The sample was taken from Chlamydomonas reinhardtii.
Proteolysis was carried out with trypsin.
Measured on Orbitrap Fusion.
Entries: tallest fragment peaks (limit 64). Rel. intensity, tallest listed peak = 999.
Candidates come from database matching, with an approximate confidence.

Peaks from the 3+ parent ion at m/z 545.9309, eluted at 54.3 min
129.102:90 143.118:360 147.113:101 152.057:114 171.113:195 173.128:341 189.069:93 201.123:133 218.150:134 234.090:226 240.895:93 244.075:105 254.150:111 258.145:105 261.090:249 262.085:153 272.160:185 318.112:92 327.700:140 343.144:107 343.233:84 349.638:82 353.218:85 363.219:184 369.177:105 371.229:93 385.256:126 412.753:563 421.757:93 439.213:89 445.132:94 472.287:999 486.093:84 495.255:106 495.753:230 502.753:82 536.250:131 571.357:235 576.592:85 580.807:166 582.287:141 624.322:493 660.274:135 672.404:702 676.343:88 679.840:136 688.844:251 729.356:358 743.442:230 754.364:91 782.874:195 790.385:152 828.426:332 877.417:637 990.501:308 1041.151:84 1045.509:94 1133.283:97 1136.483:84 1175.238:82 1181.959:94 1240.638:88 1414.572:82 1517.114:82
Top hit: AGMESGIISGGHSYAAK
Confidence: 99%
Calculated monoisotopic mass: 1634.7723 Da; Intensity explained: 32%; Cleavages seen: 11 of 16; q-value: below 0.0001; Residues whose order the peaks leave open: G6-I7, H12-A15
Peaks accounted for:
- 129.102: y1-H2O
- 147.113: y1
- 201.123: y2-NH3
- 218.150: y2
- 258.145: internal SGI
- 272.160: y3-NH3
- 318.112: internal GME
- 371.229: internal SGII
- 439.213: y9^2
- 495.753: y10^2
- 580.807: y12^2
- 624.322: y13^2
- 676.343: y6
- 679.840: y14-H2O^2
- 688.844: y14^2
- 754.364: y15^2
- 782.874: y16^2
- 790.385: y8
- 877.417: y9
- 990.501: y10